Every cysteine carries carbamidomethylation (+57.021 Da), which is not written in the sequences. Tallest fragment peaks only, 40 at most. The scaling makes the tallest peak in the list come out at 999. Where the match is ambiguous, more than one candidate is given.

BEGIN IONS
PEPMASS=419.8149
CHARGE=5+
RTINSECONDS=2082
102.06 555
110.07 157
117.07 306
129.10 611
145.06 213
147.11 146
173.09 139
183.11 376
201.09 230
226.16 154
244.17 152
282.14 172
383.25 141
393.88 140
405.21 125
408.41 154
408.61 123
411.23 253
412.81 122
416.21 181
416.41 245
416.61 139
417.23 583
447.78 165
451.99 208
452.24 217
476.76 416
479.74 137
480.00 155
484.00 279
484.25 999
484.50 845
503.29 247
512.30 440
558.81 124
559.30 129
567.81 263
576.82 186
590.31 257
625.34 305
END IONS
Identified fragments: 147.11 (y1 +K), 244.17 (y4^2 +INL), 590.31 (y11^2), 393.88 (y11^3), 408.41 (y18^5), 145.06 (b2 +GS), 129.10 (y1-H2O), 117.07 (a2), 416.21 (prec-H2O^5), 416.41 (prec-NH3^5), 102.06 (immonium E), 110.07 (immonium H), 408.61 (y18^5 iso1), 416.61 (prec-NH3^5 iso1)
Assignment: GSQEEEKKPSDQGAHINLK
Conf.: toss-up
Other possibilities: none close
Observed mass: 2094.038 Da

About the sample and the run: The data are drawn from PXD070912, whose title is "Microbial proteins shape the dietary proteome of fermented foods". Experimental condition: material: tempeh; extract: SDS lysate, S-Trap tryptic peptides. Digestion of the proteins employed trypsin. Data were collected with HCD fragmentation on Orbitrap Exploris 480.